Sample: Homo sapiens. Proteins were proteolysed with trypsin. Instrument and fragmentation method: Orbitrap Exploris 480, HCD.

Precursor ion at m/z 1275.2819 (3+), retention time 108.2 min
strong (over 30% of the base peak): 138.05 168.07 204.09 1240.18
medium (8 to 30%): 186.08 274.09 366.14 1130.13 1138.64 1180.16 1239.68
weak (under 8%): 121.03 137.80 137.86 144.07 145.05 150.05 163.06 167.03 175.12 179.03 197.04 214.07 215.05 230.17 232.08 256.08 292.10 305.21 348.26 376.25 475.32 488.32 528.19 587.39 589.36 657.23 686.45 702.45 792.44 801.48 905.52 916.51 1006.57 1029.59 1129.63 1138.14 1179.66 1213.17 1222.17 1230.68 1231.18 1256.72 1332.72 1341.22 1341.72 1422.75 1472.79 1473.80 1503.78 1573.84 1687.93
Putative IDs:
- (+304.21)-AVN(+1548.54)ITSENLIDDVVSLIR: 90%
Chemical formula: C152[13C]7H268N28[15N]2O76
Backbone bonds with an ion: 13 of 17
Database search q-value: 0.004
From protein: Complement component C9 (C9, P02748)
Location: 413-430
Taxon: Homo sapiens
Neutral mass: 3822.824 Da
Peak identities: oxonium HexNAc fragment = 138.05, oxonium HexNAc = 204.09, oxonium HexNAc-2H2O = 168.07, oxonium HexHexNAc = 366.14, oxonium NeuAc-H2O = 274.09, oxonium HexNAc-H2O = 186.08, y11-NH3 = 1239.68, Y0++ isotope = 1138.64, y7 = 801.48, oxonium NeuAc = 292.10, b1 = 376.25, y6 = 686.45, Y0++ = 1138.14, oxonium HexNAc fragment = 144.07, y1 = 175.12, b2 = 475.32, y14 = 1573.84, y4 = 488.32, y8 = 916.51, a1 = 348.26, y13 isotope = 1473.80, y11 = 1256.72, b4 = 702.45, Y2++ = 1341.22, y9 = 1029.59, y13 = 1472.79, tag ion = 305.21, b3 = 589.36, oxonium HexHexNAcNeuAc = 657.23, oxonium Hex2HexNAc = 528.19, y5 = 587.39